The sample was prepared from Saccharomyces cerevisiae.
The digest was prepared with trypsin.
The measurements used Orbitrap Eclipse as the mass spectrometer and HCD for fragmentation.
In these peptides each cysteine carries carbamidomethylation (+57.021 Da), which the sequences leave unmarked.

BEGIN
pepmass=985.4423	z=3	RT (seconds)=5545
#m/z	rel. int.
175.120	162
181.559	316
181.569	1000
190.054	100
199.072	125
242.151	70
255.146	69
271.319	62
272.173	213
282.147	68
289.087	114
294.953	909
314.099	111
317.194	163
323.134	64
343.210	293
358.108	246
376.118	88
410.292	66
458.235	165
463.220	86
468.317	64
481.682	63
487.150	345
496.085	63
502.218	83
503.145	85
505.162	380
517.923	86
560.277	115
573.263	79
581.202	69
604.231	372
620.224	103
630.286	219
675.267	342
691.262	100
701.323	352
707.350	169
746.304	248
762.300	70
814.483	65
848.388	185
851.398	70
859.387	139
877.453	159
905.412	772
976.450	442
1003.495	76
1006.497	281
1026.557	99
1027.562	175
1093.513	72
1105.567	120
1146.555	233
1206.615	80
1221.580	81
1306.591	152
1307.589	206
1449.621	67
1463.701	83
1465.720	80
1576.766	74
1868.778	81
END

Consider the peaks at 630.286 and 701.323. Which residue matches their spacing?
The two peaks differ by 71.037; this matches alanine (A), residue mass 71.037.

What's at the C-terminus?
R, that is, arginine.

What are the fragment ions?
175.120 = y1, 242.151 = internal-K(+42.01)A, 255.146 = y2-17, 272.173 = y2, 289.087 = b2, 343.210 = y3, 358.108 = b3-18, 376.118 = b3, 458.235 = y4, 487.150 = b4-18, 505.162 = b4, 573.263 = y5, 604.231 = b5, 630.286 = y6, 675.267 = b6, 701.323 = y7, 746.304 = b7, 848.388 = y8, 859.387 = b8, 905.412 = y9, 976.450 = y10, 1146.555 = y11, 1306.591 = y12, 1307.589 = y12+i

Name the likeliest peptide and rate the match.
(+42.01)-MDSEVAALVIDNGSGM(+15.99)CK(+42.01)AGFAGDDAPR (firm)

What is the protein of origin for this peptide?
Actin (ACT1, P60010), residues 1 to 28.

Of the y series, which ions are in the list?
y1, y2, y3, y4, y5, y6, y7, y8, y9, y10, y11 and y12.